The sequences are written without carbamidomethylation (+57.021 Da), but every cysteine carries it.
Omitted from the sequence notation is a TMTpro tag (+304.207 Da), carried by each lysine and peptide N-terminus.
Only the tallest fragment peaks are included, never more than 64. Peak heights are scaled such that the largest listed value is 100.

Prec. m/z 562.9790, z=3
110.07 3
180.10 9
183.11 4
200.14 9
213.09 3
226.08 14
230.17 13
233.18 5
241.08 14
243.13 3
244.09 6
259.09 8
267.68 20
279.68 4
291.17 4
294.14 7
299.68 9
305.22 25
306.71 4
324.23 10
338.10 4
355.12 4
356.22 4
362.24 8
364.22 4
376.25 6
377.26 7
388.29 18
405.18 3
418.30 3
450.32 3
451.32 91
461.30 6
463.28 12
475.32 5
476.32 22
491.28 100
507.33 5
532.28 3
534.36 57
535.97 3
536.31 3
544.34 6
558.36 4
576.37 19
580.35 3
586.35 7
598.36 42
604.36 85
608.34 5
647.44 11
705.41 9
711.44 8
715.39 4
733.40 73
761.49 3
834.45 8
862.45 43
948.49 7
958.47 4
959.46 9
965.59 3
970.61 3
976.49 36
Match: GEIEENLM(ox)K (0.99)
Modifications: oxidation on M8
Calculated monoisotopic mass: 1685.9155 Da
Intensity explained: 81%
Bond coverage: 8 of 8
Source protein: Centromere protein F (CENPF, P49454)
Protein positions: 861-869
Protein's organism: Homo sapiens
Fragment assignments: 226.08 internal EN-H2O | 241.08 internal EE-H2O | 243.13 internal EI | 244.09 internal EN | 259.09 internal EE | 267.68 y2-CH4SO++ | 291.17 y2-NH3++ | 299.68 y2++ | 305.22 whole tag | 324.23 y3-CH4SO++ | 356.22 y3++ | 362.24 b1 | 451.32 y1 | 463.28 a2 | 491.28 b2 | 534.36 y2-CH4SO | 576.37 a3 | 580.35 y2-H2O | 586.35 b3-H2O | 598.36 y2 | 604.36 b3 | 647.44 y3-CH4SO | 705.41 a4 | 711.44 y3 | 715.39 b4-H2O | 733.40 b4 | 761.49 y4-CH4SO | 834.45 a5 | 862.45 b5 | 948.49 a6 | 958.47 b6-H2O | 959.46 b6-NH3 | 976.49 b6

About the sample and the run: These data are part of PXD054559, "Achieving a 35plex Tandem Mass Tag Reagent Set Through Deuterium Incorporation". The sample originates from Homo sapiens. Sample details: material: cells. Digestion protease: trypsin. Ions fragmented via HCD.